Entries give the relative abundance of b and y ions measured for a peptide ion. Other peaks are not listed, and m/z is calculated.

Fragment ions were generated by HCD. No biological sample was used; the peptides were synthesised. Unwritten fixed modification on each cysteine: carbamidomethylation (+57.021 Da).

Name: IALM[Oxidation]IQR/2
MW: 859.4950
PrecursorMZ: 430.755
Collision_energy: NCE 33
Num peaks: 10
175.119 78 y1
185.128 84 b2
298.213 6 b3
303.178 27 y2
338.694 19 y5^2+
374.213 4 y6^2+
416.262 79 y3
563.297 81 y4
676.381 97 y5
747.418 100 y6

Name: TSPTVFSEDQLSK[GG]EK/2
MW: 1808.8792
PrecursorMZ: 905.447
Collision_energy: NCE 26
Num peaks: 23
147.113 1 y1
189.087 2 b2
276.155 3 y2
387.187 4 b4
486.256 7 b5
518.293 5 y3
605.325 11 y4
633.324 4 b6
712.357 3 y11^2+
720.356 1 b7
767.873 1 b13^2+
811.407 100 y13^2+
846.468 6 y6
854.923 4 y14^2+
961.495 9 y7
1090.537 8 y8
1092.484 1 b10
1177.570 27 y9
1205.568 2 b11
1324.638 42 y10
1423.706 7 y11
1524.754 3 y12
1621.807 2 y13

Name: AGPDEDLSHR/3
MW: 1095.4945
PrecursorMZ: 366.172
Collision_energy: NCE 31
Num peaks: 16
129.066 21 b2
156.593 8 y2^2+
175.119 46 y1
200.109 11 y3^2+
256.651 11 y4^2+
312.178 40 y2
314.164 7 y5^2+
341.146 1 b4
378.685 7 y6^2+
399.210 100 y3
436.199 31 y7^2+
484.725 18 y8^2+
512.294 59 y4
627.321 65 y5
756.363 33 y6
871.390 59 y7